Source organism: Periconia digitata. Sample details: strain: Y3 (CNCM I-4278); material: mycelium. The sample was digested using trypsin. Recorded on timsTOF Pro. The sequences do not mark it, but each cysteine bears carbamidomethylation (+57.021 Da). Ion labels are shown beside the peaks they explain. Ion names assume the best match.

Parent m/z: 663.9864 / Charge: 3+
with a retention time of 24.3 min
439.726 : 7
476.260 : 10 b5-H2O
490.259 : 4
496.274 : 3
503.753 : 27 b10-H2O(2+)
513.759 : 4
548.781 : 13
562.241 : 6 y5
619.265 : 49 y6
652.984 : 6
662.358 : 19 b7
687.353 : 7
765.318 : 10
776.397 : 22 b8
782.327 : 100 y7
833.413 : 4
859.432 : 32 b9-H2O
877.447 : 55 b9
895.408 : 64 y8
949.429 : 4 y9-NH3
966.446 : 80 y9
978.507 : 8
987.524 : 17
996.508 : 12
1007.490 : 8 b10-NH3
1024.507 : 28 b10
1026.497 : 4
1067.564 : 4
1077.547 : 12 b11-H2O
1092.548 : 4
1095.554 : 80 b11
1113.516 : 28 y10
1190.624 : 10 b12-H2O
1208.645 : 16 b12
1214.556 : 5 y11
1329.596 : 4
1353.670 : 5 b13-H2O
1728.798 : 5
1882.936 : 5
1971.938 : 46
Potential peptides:
1. VHASVPANTFAIYGNGEDK [90%]
Mods: none | Theoretical neutral mass: 1988.9592 Da | Bonds covered: 8 of 18 | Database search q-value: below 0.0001 | Order not fixed by the main ion series: V1-A7, N15-K19